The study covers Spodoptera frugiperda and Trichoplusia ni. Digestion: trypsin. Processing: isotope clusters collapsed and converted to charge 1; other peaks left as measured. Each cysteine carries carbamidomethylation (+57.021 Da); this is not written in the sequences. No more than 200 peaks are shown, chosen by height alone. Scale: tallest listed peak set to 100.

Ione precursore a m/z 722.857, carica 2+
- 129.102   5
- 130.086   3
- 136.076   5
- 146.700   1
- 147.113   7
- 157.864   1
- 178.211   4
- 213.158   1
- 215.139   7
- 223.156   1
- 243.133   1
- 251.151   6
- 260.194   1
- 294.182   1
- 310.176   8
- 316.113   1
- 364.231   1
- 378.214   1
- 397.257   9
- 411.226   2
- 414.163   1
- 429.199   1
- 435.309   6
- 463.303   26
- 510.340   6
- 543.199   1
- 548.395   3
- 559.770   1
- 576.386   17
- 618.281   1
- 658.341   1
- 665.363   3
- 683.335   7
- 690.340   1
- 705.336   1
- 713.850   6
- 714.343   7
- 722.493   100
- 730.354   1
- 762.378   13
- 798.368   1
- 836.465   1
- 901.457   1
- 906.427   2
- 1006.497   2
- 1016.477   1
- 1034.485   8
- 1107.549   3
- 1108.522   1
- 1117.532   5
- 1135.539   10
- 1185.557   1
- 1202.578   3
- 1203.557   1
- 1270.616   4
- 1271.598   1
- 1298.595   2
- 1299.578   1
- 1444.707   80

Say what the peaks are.
- 1444.707: p+
- 762.378: b6+
- 1135.539: b10+
- 1034.485: b9+
- 310.176: y2+
- 714.343: p-NH3++
- 683.335: y6+
- 147.113: y1+
- 215.139: a2+
- 713.850: p-H2O++
- 136.076: Imm-Y
- 129.102: y1-H2O+
- 1117.532: b10-H2O+
- 1107.549: a10+
- 130.086: y1-NH3+
- 1202.578: y10+
- 906.427: b8+
- 411.226: y3+
- 1298.595: b11+
- 1006.497: a9+
- 1185.557: y10-NH3+
- 798.368: y7+
- 243.133: b2+
- 658.341: y11++
- 1016.477: b9-H2O+

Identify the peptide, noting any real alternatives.
EITFRN(deam)SGQTYK
Assignment confidence: secure

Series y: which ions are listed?
y1, y2, y3, y6, y7, y10 and y11.